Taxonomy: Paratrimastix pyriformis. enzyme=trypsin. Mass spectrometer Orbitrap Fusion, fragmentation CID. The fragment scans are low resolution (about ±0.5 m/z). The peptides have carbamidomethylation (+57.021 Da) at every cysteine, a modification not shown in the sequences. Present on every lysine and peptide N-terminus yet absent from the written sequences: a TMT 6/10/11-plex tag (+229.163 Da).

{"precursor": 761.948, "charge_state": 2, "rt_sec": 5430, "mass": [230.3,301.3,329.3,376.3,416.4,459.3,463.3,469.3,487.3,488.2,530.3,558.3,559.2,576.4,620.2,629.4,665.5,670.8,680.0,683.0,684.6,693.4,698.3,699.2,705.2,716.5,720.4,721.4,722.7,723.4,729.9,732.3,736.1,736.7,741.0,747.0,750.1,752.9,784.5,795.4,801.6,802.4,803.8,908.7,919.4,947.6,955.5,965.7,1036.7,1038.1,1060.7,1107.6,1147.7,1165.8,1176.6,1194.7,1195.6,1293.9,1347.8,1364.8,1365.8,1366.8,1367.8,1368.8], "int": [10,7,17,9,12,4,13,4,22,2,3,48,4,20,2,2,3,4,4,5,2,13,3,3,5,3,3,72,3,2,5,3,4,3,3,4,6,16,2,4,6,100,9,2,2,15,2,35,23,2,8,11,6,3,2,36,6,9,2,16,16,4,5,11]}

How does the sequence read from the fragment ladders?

The precursor ion (m/z 761.948, charge 2+) has a neutral mass of 1521.881 Da.

Stepping through the y ions from the C-terminus, beginning from water plus a proton (19.018):
y1 376.3: +357.3 = K(+229.16)
y2 463.3: +87.0 = S
y3 576.4: +113.1 = L/I
y5 802.4: +226.0 = possibly E + P, or L/I + L/I
y6 965.7: +163.3 = Y
y7 1036.7: +71.0 = A
y8 1107.6: +70.9 = A
y9 1194.7: +87.1 = S
Between the last y ion and the whole peptide (MH+): 328.2 = V with the terminal +229.16

b series, reading in from the N-terminus, initial value a proton (1.007):
b1 329.3: +328.3 = V with the terminal +229.16
b2 416.4: +87.1 = S
b3 487.3: +70.9 = A
b4 558.3: +71.0 = A
b5 721.4: +163.1 = Y
b7 947.6: +226.2 = possibly E + P, or L/I + L/I
b8 1060.7: +113.1 = L/I
b9 1147.7: +87.0 = S
Difference between MH+ less water and the last b ion: 357.2 = K(+229.16)

Putting the steps together: VSAAY(226.2 Da)LSK. This is not a full sequence. Each L may be isoleucine.

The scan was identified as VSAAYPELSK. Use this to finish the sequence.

- PE: calculated 226.095, observed 226.2
Total: 1521.881 Da calculated, 1521.881 Da from the precursor.

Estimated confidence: almost certain, 99%
Assigned peaks: 376.3 (y1), 463.3 (y2), 576.4 (y3), 802.4 (y5), 965.7 (y6), 1036.7 (y7), 1107.6 (y8), 1194.7 (y9), 329.3 (b1), 416.4 (b2), 487.3 (b3), 558.3 (b4), 721.4 (b5), 947.6 (b7), 1060.7 (b8), 1147.7 (b9), 784.5 (y5-18), 1176.6 (y9-18), 469.3 (b3-18), 301.3 (a1), 459.3 (a3), 530.3 (a4), 693.4 (a5), 752.9 (precursor-18^2), 488.2 (b3 isotope), 559.2 (b4 isotope), 1195.6 (y9 isotope)